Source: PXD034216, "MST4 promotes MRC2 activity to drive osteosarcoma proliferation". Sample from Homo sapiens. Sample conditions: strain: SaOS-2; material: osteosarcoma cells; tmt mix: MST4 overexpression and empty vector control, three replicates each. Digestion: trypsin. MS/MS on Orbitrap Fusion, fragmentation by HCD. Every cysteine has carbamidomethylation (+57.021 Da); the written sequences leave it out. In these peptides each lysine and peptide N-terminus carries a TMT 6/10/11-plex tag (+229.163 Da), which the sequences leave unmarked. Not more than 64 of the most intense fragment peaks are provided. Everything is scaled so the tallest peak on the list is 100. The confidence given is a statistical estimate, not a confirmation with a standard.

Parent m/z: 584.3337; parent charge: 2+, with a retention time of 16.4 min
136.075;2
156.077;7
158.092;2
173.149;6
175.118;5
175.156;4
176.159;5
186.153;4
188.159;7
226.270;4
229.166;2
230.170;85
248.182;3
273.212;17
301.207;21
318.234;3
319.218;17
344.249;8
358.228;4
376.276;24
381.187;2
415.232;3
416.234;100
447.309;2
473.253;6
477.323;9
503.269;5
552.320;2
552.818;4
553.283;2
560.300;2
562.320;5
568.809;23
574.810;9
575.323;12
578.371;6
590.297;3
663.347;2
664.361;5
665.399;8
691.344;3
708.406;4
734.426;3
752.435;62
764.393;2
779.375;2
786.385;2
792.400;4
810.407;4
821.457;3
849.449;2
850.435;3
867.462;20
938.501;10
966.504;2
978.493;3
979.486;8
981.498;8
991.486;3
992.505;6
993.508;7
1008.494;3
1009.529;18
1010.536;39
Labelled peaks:
* 230.170 = intact tag
* 273.212 = a1
* 301.207 = b1
* 376.276 = y1
* 416.234 = b2
* 477.323 = y2
* 503.269 = b3
* 575.323 = precursor-H2O^2
* 578.371 = y3
* 590.297 = b4
* 663.347 = a5
* 665.399 = y4
* 691.344 = b5
* 734.426 = y5-H2O
* 752.435 = y5
* 764.393 = a6
* 792.400 = b6
* 849.449 = y6-H2O
* 850.435 = y6-NH3
* 867.462 = y6
Suggested sequence: ADSSTTK, 0.99
Molecular formula: C43[13C]8H88N10[15N]2O18; Mass error: -1.7 ppm; Bond coverage: 6 of 6; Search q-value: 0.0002; Protein: Protein DEK (DEK, P35659); Position in protein: 285-291; Measured neutral mass: 1166.653 Da